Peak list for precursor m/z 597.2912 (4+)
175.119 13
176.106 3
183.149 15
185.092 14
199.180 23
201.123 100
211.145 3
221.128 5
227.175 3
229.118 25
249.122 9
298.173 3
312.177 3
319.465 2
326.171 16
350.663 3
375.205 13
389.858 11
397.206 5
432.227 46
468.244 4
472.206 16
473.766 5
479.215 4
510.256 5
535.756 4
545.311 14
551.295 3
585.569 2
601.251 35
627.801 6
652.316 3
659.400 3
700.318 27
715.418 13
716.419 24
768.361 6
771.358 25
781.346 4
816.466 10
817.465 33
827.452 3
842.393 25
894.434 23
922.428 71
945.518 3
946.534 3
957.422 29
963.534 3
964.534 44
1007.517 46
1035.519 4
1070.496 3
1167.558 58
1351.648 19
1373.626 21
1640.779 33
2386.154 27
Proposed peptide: LLQDEFPGIPSPLDAAVEC[Carbamidomethyl]HR with a sodium ion in place of a proton (+21.982 Da) (unlocalised)
Confidence in the match: high
Measured neutral mass: 2385.136 Da
What each peak is:
175.12	y(1) +R
312.18	y(2) +H
472.21	y(3) +C[Carbamidomethyl]
601.25	y(4) +E
700.32	y(5) +V
350.66	y(5)^2
771.36	y(6) +A
842.39	y(7) +A
957.42	y(8) +D
479.22	y(8)^2
1070.50	y(9) +L
535.76	y(9)^2
1167.56	y(10) +P
389.86	y(10)^3
627.80	y(11)^2 +S
1351.65	y(12) +P
227.18	b(2) +LL
768.36	b(6)
922.43	b(8) +PG
1035.52	b(9) +I
199.18	a(2)
894.43	a(8)
1007.52	a(9)
2386.15	prec
326.17	internal PLD
397.21	internal PLDA
468.24	internal PLDAA
510.26	internal PSPLD

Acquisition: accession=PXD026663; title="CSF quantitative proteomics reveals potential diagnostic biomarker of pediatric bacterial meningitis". Species: Homo sapiens. Sample details: material: cerebrospinal fluid. Protease: trypsin. Instrument | Q Exactive. These are deconvoluted peaks, so an ion of higher charge, the precursor included, can appear at its 1+ m/z.